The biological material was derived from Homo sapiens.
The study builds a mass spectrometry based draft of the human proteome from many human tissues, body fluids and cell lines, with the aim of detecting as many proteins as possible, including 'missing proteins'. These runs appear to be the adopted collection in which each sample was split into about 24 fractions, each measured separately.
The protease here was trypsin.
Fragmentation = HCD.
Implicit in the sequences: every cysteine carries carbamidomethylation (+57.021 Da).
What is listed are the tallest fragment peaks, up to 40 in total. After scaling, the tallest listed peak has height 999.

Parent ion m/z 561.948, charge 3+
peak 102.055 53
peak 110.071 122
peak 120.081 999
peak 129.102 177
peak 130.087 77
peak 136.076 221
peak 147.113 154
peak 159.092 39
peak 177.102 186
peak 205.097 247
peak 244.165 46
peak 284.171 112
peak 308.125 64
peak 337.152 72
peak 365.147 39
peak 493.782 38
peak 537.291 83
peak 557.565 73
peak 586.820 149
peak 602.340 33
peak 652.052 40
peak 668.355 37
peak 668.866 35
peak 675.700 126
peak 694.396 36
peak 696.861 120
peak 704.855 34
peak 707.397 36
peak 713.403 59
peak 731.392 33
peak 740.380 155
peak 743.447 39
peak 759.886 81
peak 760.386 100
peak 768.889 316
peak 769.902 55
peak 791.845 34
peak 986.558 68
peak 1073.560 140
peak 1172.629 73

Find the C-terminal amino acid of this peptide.
Residue: lysine (K).

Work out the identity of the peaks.
y1+ (147.113) | y2+ (284.171) | y9+ (1073.560) | y9++ (537.291) | y10+ (1172.629) | y10++ (586.820) | y11++ (668.355) | y12++ (696.861) | y13++ (740.380) | y14++ (768.889) | b2+ (205.097) | y1-H2O+ (129.102) | y1-NH3+ (130.087) | y14-H2O++ (759.886) | a2+ (177.102) | internal SGY (308.125) | internal GSGY (365.147) | imm. H (110.071) | imm. F (120.081) | imm. Y (136.076) | imm. W (159.092) | y14-H2O++ iso1 (760.386)

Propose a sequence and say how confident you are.
FGSGYVSGWGRVFHK (99%)

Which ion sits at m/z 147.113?
The peak at m/z 147.113 comes from y1+, that is, the last residue (K), charge 1+.

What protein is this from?
Coagulation factor IX (F9, P00740), residues 348 to 362.

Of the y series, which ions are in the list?
y1, y2, y9, y10, y11, y12, y13 and y14.

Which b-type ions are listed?
b2.